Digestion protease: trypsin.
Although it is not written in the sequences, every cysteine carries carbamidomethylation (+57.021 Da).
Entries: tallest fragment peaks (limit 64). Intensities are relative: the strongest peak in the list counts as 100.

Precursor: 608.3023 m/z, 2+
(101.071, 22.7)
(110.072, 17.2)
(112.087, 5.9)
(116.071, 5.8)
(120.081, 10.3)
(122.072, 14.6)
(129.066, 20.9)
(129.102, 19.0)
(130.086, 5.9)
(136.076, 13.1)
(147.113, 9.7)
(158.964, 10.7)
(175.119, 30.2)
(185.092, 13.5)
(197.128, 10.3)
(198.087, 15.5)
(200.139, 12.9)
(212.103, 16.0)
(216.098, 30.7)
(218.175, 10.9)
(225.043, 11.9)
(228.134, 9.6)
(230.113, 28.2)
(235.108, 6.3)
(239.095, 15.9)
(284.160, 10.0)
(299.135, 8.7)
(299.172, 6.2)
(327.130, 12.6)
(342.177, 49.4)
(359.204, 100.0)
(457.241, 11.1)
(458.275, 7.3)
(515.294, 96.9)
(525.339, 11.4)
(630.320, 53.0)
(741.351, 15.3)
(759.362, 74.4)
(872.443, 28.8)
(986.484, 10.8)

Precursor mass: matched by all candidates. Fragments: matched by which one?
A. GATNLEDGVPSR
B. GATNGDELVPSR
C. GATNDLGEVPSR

A, peptide GATNLEDGVPSR.

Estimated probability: 99%
Fragment matches: a2 101.071; imm R-NH3 112.087; b2 129.066; y1 175.119; PS internal 185.092; VP internal 197.128; TN-H2O internal 198.087; NL-CO internal 200.139; b3-H2O 212.103; TN internal 216.098; NL internal 228.134; b3 230.113; VPS internal 284.160; b4-NH3 327.130; y3-NH3 342.177; y3 359.204; b5 457.241; y4 458.275; y5 515.294; y6 630.320; y7-H2O 741.351; y7 759.362; y8 872.443; y9 986.484